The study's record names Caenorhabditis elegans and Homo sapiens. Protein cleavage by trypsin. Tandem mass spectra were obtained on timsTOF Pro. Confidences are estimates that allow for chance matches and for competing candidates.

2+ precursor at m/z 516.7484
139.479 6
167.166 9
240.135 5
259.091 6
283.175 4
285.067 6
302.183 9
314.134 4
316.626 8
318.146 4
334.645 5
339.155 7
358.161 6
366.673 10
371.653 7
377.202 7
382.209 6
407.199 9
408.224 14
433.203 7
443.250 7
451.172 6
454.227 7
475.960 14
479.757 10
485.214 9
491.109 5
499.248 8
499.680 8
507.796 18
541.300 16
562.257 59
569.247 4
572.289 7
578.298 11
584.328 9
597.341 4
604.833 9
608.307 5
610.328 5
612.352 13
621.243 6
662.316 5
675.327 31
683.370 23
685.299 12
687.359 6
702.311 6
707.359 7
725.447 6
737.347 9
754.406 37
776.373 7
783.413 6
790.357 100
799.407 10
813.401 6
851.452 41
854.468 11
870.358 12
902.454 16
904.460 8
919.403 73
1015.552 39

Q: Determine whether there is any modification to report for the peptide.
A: None.

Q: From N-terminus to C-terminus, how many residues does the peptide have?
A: Length: 8 residues.

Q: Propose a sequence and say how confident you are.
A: {"IEDLEEER": "99%"}

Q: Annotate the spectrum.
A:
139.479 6 none
167.166 9 none
240.135 5 none
259.091 6 none
283.175 4 none
285.067 6 none
302.183 9 none
314.134 4 none
316.626 8 none
318.146 4 none
334.645 5 none
339.155 7 none
358.161 6 b3
366.673 10 none
371.653 7 none
377.202 7 none
382.209 6 none
407.199 9 none
408.224 14 none
433.203 7 y3
443.250 7 none
451.172 6 none
454.227 7 none
475.960 14 none
479.757 10 none
485.214 9 none
491.109 5 none
499.248 8 none
499.680 8 none
507.796 18 none
541.300 16 none
562.257 59 y4
569.247 4 none
572.289 7 none
578.298 11 none
584.328 9 none
597.341 4 none
604.833 9 none
608.307 5 none
610.328 5 none
612.352 13 none
621.243 6 none
662.316 5 none
675.327 31 y5
683.370 23 none
685.299 12 none
687.359 6 none
702.311 6 none
707.359 7 none
725.447 6 none
737.347 9 none
754.406 37 none
776.373 7 none
783.413 6 none
790.357 100 y6
799.407 10 none
813.401 6 none
851.452 41 none
854.468 11 none
870.358 12 none
902.454 16 none
904.460 8 none
919.403 73 y7
1015.552 39 none